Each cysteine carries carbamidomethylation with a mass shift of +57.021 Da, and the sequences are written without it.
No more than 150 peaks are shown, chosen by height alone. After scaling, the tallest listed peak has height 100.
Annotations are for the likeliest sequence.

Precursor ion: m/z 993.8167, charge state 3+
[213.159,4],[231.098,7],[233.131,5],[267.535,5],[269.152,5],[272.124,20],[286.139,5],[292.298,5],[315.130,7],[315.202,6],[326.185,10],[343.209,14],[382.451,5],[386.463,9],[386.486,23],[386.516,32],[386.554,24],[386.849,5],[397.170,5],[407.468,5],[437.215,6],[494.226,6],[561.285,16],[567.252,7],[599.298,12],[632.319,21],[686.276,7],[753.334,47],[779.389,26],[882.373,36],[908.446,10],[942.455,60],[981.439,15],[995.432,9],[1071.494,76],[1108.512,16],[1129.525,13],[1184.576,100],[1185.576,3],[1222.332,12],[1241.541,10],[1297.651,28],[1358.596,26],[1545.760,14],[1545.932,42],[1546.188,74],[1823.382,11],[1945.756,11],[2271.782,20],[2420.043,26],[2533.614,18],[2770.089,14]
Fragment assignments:
* 343.209 = y3 +PAR
* 561.285 = y5 +SM
* 632.319 = y6 +A
* 779.389 = y7 +F
* 942.455 = y8 +Y
* 1071.494 = y9 +E
* 1184.576 = y10 +L
* 1297.651 = y11 +I
* 326.185 = y3-NH3
* 494.226 = b5-H2O
* 995.432 = b9-H2O
* 1108.512 = b10-H2O
* 286.139 = internal VGE
* 315.130 = internal DAQ
* 1185.576 = y10 isotope
Peptide: EPVGEEEKDLLEDAQILEYFASMPAR (good, 90%)
Theoretical neutral mass: 2978.4219 Da | Precursor mass error: +2.1 ppm | Matched intensity: 40% | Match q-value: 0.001 | Protein: SUF system FeS assembly protein, NifU family (FUT82_16930, A0A0B7GW79) | Protein positions: 99-124 | Order not shown by the fragments: E1-Q15, S22-M23, P24-R26

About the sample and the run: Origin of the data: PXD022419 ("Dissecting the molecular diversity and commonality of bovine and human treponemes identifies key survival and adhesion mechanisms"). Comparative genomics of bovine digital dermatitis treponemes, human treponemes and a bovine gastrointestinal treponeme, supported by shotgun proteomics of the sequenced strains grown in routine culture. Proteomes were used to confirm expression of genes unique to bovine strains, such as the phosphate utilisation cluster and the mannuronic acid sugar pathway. Sample details: organism: Treponema phagedenis; material: cell pellet. Digest: trypsin. Source instrument: Q Exactive.